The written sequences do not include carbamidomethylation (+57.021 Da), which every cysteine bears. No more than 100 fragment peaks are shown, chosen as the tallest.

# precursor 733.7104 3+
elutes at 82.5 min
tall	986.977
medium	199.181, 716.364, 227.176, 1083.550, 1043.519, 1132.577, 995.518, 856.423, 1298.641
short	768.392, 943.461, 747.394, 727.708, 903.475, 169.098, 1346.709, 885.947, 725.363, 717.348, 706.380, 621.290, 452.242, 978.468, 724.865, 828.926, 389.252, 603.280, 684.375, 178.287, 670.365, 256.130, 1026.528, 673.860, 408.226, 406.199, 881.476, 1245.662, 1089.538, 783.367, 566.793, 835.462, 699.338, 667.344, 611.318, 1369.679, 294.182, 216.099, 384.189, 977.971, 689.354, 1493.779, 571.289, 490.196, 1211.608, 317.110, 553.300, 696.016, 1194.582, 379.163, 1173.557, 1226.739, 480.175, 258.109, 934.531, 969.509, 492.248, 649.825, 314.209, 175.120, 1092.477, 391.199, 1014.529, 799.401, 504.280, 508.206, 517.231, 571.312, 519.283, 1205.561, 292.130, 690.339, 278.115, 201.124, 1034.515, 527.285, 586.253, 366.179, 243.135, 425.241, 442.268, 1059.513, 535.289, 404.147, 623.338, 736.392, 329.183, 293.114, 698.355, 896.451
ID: ILSDNYFTLHNITYDLTR (almost certain)
Formula: C100H151N25O31
Monoisotopic mass: 2198.1008 Da
Matched intensity: 60%
Backbone bonds with an ion: 16 of 17
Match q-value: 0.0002
Protein match: GDP-mannose pyrophosphatase (nudK, Q8XBE7)
Residues: 12-29
Taxon: Escherichia coli
Precursor neutral mass: 2198.109 Da
Assignments:
175.120  y1
199.181  a2
201.124  int LS
227.176  b2
278.115  int NY
314.209  b3
317.110  int SDN
329.183  int NIT
389.252  y3
480.175  int SDNY
492.248  int NITY
504.280  y4
566.793  y9++
623.338  y10++
667.344  y5
673.860  y11++
696.016  y17+++
716.364  b12++
727.708  precursor-H2O+++
747.394  y12++
768.392  y6
828.926  y13++
881.476  y7
885.947  y14++
943.461  y15++
977.971  y16-H2O++
978.468  y16-NH3++
986.977  y16++
995.518  y8
1034.515  y17-H2O++
1043.519  y17++
1132.577  y9
1245.662  y10
1346.709  y11
1493.779  y12
Likely co-fragmented peptide: GEAIGVIAAQSIGEPGTQLTMR (3+, m/z 733.72): b3 258.109, b6 527.285, y8 903.475, y10 1089.538

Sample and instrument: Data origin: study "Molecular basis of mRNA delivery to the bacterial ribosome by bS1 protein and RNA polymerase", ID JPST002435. The sample material stems from Escherichia coli. Recorded for this sample: fraction: peptide SEC fraction 9. Peptides were generated by digestion with trypsin. Spectra from Orbitrap Fusion Lumos, fragmentation method HCD.